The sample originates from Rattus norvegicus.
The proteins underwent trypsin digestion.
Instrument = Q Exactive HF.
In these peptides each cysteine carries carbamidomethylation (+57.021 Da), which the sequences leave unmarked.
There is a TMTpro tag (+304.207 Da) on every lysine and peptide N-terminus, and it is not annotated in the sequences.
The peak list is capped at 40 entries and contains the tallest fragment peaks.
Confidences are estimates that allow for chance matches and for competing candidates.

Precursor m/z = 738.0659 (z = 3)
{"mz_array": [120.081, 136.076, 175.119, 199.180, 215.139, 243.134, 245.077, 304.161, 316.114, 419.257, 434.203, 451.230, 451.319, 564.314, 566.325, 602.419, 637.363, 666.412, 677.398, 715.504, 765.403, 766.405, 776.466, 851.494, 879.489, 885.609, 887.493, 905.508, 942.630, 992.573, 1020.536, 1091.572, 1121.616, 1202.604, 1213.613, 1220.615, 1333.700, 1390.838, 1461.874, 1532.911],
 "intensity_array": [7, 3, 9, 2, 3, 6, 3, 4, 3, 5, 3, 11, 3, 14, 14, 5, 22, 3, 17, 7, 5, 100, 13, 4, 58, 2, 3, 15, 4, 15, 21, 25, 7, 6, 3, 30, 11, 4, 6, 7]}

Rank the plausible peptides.
  NFAEIIEADEVLLFER - 0.99

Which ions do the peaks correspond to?
120.081 (Imm-F), 175.119 (y1), 215.139 (internal-EI-CO), 243.134 (internal-EI), 245.077 (internal-DE), 304.161 (y2), 316.114 (internal-EAD), 419.257 (b1), 434.203 (y3-NH3), 451.230 (y3), 564.314 (y4), 566.325 (b2), 637.363 (b3), 677.398 (y5), 766.405 (b4), 776.466 (y6), 851.494 (a5), 879.489 (b5), 887.493 (y7-H2O), 905.508 (y7), 992.573 (b6), 1020.536 (y8), 1091.572 (y9), 1121.616 (b7), 1202.604 (y10-H2O), 1220.615 (y10), 1333.700 (y11)